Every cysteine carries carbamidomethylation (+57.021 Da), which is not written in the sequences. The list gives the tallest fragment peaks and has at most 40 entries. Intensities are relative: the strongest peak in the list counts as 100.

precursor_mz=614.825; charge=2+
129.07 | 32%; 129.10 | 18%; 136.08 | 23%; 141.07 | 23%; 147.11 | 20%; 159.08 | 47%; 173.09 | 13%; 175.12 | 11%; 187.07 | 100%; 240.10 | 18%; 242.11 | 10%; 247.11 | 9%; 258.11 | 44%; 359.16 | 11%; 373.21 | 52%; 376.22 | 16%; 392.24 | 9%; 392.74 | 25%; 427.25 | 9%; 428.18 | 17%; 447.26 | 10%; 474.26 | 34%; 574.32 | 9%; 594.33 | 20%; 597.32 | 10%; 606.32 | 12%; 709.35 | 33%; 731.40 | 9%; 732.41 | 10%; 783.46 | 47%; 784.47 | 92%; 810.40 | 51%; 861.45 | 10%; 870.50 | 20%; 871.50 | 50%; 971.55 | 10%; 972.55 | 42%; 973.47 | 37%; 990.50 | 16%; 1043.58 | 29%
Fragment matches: [(147.11, "y1+ +K"), (373.21, "y3+ +PE"), (474.26, "y4+ +T"), (783.46, "y7+ +PLV"), (392.24, "y7++"), (870.50, "y8+ +S"), (187.07, "b2+ +GE"), (258.11, "b3+ +A"), (359.16, "b4+ +T"), (129.10, "y1-H2O+"), (240.10, "b3-H2O+"), (428.18, "b5-H2O+"), (159.08, "a2+"), (173.09, "int(AT)")]
First choice: GEATSPLVTPEK
How sure: 0.99
Modifications: none
Calculated monoisotopic mass: 1227.6347 Da
Bond coverage: 7 of 11
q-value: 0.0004
Residues the ladder does not order: G1-E2, P6-V8, P10-E11

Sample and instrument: Proteolysis: trypsin. Instrument and fragmentation method: LTQ Orbitrap Elite, HCD.